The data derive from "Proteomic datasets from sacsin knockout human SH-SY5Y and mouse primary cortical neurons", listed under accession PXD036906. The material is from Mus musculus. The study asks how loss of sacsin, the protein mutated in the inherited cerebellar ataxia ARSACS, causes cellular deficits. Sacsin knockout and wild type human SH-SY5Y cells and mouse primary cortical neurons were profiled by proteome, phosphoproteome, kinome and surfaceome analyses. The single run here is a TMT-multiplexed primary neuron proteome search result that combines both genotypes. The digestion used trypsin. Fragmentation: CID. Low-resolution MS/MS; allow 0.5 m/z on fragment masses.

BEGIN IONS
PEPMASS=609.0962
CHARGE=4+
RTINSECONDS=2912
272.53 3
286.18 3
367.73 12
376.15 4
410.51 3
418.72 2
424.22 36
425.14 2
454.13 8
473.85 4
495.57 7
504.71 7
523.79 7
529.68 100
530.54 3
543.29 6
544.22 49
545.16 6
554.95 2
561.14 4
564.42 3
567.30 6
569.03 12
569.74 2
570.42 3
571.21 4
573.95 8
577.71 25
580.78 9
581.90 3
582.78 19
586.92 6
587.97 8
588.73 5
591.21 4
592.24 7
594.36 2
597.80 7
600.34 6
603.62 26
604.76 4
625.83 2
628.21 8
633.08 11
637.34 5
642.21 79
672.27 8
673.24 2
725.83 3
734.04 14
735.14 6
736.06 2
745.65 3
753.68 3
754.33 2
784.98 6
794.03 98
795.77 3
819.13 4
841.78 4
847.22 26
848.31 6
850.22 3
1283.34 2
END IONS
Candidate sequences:
* [TMT6plex]-QNVYIPGSNATLTNAAGK[TMT6plex]R - 90%
Modifications: a TMT 6/10/11-plex tag on the N-terminus and a TMT 6/10/11-plex tag on K18 | Calculated mass: 2432.3542 Da | Backbone bonds with an ion: 4 of 18
Explained peaks:
y9^2: 580.78
y13^2: 745.65
y14^2: 794.03
y14^3: 529.68
b4^2: 367.73
b5: 847.22
b5^2: 424.22
b10^2: 637.34
b10-18^2: 628.21
a3: 543.29
b5 isotope: 848.31